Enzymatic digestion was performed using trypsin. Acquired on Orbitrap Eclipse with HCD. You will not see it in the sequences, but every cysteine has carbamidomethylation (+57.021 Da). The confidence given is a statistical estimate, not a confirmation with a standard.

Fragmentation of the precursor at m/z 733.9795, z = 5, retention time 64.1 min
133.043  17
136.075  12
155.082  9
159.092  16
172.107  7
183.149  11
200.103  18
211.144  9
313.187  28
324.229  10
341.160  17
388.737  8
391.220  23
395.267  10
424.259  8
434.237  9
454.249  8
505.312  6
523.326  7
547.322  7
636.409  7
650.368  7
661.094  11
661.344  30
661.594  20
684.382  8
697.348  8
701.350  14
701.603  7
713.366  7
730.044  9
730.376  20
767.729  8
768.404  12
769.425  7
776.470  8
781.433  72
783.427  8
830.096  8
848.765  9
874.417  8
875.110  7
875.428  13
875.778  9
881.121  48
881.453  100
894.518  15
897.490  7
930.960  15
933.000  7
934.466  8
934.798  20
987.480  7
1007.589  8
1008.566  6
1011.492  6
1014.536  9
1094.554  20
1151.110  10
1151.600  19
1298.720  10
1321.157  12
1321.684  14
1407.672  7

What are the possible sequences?
QALPLLASACPGWICYAEKTHGSFILPHISTAR
Chance of being right: 0.98

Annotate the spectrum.
133.04: Imm-C(cam), 136.08: Imm-Y, 155.08: internal-PG, 159.09: Imm-W, 172.11: a2, 183.15: internal-LP-CO, 200.10: b2, 211.14: internal-LP, 313.19: b3, 324.23: internal-LPL, 341.16: internal-PGW, 391.22: y7++, 395.27: internal-ALPL, 434.24: y4, 454.25: internal-PGWI, 505.31: b5-H2O, 523.33: b5, 547.32: y5, 636.41: b6, 684.38: y6, 730.04: y19+++, 730.38: precursor-H2O^5, 767.73: y20+++, 776.47: b8-H2O, 781.43: y7, 848.77: y22+++, 881.12: y23+++, 881.45: y23+++ 13C, 894.52: y8, 897.49: y16++, 933.00: y17++, 934.47: y24+++, 934.80: y24+++ 13C, 1007.59: y9, 1014.54: y18++, 1094.55: y19++, 1151.11: y20++, 1298.72: y12, 1321.16: y23++

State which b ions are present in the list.
b2, b3, b5 and b6.

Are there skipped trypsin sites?
Number missed: 1, directly after K19.